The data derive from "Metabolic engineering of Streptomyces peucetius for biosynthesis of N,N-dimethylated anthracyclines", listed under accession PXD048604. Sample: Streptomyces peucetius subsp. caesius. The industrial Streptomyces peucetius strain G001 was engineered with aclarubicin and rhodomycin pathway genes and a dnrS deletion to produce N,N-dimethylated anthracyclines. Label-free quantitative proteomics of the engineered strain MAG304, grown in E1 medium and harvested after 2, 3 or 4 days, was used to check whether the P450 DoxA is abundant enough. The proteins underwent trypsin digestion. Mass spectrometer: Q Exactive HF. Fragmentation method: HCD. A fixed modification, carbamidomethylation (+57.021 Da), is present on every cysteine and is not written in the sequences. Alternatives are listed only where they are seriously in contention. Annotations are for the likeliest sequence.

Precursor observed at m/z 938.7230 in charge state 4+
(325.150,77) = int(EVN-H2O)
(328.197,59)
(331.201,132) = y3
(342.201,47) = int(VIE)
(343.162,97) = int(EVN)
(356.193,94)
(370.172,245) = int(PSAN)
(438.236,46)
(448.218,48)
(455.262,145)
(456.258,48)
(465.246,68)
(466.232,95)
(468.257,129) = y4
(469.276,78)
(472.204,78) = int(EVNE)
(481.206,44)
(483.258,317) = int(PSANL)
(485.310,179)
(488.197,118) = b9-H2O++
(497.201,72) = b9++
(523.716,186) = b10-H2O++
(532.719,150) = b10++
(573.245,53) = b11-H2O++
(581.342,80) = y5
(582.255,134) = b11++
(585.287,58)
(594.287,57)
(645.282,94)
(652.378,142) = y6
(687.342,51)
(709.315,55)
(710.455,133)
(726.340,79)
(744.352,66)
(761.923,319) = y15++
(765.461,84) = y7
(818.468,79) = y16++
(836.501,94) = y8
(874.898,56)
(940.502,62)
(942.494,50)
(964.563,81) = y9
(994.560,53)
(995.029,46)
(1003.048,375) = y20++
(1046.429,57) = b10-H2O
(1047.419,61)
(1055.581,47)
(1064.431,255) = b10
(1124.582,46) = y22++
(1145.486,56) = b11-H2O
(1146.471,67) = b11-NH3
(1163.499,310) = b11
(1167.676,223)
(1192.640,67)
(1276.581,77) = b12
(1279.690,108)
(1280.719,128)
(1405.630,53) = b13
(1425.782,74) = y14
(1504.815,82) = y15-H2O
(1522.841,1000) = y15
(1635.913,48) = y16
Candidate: SCTAKDDNTAVIEVNEPSANLPGGFSLQALAIHSPK (0.90)
Modified residues: only the fixed ones; Chemical formula: C161H259N45O56S; Calculated mass: 3750.8523 Da; Mass error: +2.8 ppm; Bond coverage: 17 of 35; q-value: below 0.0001; Observed mass: 3750.863 Da